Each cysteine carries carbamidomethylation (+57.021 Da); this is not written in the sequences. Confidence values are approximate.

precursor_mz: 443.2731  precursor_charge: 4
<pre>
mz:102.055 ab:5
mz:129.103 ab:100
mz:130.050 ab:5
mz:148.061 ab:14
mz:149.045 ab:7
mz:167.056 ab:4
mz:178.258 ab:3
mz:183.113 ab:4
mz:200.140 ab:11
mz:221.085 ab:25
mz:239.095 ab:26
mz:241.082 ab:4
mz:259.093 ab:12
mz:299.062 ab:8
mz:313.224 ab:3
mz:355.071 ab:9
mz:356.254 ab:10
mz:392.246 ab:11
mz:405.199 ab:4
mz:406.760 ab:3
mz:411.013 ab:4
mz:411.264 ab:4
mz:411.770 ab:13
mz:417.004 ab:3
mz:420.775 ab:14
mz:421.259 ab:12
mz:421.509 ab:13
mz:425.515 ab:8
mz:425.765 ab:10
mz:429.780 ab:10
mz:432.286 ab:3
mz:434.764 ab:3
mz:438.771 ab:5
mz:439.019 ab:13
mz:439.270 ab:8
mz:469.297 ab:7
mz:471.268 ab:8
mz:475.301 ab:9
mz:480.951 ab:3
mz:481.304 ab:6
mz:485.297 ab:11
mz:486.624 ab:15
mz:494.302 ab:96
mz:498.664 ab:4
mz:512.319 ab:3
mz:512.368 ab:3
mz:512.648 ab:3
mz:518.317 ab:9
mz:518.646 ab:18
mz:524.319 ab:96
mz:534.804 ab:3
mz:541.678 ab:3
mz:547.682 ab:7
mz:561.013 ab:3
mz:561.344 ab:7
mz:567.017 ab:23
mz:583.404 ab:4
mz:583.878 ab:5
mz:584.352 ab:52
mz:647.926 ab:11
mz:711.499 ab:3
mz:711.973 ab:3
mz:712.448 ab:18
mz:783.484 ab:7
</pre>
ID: AKIKARDLRGKKKEE
How sure: very strong, 99%
Mods: none | Formula: C76H140N26O22 | Monoisotopic mass: 1769.0636 Da | Intensity explained: 45% | Bond coverage: 7 of 14 | From protein: Large ribosomal subunit protein uL29 (RPL35, P42766) | Residues the ladder does not order: K4-D7, L8-K12
Marked peaks:
<pre>
mz:102.055 ab:5 imm. E
mz:129.103 ab:100 ?
mz:130.050 ab:5 y1-H2O
mz:148.061 ab:14 y1
mz:149.045 ab:7 ?
mz:167.056 ab:4 ?
mz:178.258 ab:3 ?
mz:183.113 ab:4 b2-NH3
mz:200.140 ab:11 b2
mz:221.085 ab:25 ?
mz:239.095 ab:26 ?
mz:241.082 ab:4 ?
mz:259.093 ab:12 y2-H2O
mz:299.062 ab:8 ?
mz:313.224 ab:3 b3
mz:355.071 ab:9 ?
mz:356.254 ab:10 ?
mz:392.246 ab:11 b7^2
mz:405.199 ab:4 y3
mz:406.760 ab:3 ?
mz:411.013 ab:4 ?
mz:411.264 ab:4 ?
mz:411.770 ab:13 ?
mz:417.004 ab:3 ?
mz:420.775 ab:14 ?
mz:421.259 ab:12 ?
mz:421.509 ab:13 ?
mz:425.515 ab:8 y14^4
mz:425.765 ab:10 y14^4 13C
mz:429.780 ab:10 ?
mz:432.286 ab:3 ?
mz:434.764 ab:3 ?
mz:438.771 ab:5 parent-H2O^4
mz:439.019 ab:13 parent-NH3^4
mz:439.270 ab:8 parent-NH3^4 13C
mz:469.297 ab:7 ?
mz:471.268 ab:8 internal KARD
mz:475.301 ab:9 ?
mz:480.951 ab:3 ?
mz:481.304 ab:6 ?
mz:485.297 ab:11 y8-H2O^2
mz:486.624 ab:15 y12^3
mz:494.302 ab:96 y8^2
mz:498.664 ab:4 b13^3
mz:512.319 ab:3 ?
mz:512.368 ab:3 ?
mz:512.648 ab:3 ?
mz:518.317 ab:9 ?
mz:518.646 ab:18 ?
mz:524.319 ab:96 y13^3
mz:534.804 ab:3 ?
mz:541.678 ab:3 b14^3
mz:547.682 ab:7 ?
mz:561.013 ab:3 ?
mz:561.344 ab:7 ?
mz:567.017 ab:23 y14^3
mz:583.404 ab:4 ?
mz:583.878 ab:5 ?
mz:584.352 ab:52 ?
mz:647.926 ab:11 ?
mz:711.499 ab:3 ?
mz:711.973 ab:3 ?
mz:712.448 ab:18 ?
mz:783.484 ab:7 b7
</pre>

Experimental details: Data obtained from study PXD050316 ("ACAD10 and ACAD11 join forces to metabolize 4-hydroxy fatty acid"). The sample material stems from Homo sapiens. The sample: material: cell lysate affinity pull-down; extract: anti-HA pull-down. The enzyme used for digestion was Glu-C. The instrument in this experiment was Orbitrap Fusion Lumos; ions were fragmented by HCD.